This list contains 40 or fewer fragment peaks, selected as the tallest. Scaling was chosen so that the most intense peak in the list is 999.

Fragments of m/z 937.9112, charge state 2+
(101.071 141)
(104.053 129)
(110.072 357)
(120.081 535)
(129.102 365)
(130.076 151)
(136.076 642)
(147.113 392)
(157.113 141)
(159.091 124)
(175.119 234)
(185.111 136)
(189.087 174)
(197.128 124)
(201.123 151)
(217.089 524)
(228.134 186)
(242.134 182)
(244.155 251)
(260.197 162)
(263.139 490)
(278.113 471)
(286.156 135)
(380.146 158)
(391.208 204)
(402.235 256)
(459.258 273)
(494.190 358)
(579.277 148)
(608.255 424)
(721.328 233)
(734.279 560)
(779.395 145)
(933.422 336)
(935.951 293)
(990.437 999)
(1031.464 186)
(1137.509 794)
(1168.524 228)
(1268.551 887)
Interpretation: SEYNIMFGPDIC[Methylthio]GPGTK
Assignment confidence: 0.99
PTMs: methylthio (MMTS) blocking on C12 | Molecular formula: C81H123N19O26S3 | Error: +1.6 ppm | Share of listed intensity explained: 58% | Bond coverage: 10 of 16 | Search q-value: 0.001 | Specificity: one end was not made by the enzyme
Interpreted peaks: y1 = 147.11, y4 = 402.24, y5 = 459.26, y6 = 608.26, y9 = 933.42, y10 = 990.44, y11 = 1137.51, y12 = 1268.55, b3 = 380.15, b4 = 494.19, y1-H2O = 129.10, a2 = 189.09, int. NI = 228.13, int. YN = 278.11, immonium M = 104.05, immonium F = 120.08, immonium Y = 136.08

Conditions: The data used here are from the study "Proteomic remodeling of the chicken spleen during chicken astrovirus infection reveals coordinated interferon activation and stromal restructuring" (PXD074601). Derived from Gallus gallus. The sample: strain: specific-pathogen-free White Leghorn; material: spleen; time: 4 days post-infection. The enzyme used for digestion was trypsin. The instrument used was Q Exactive.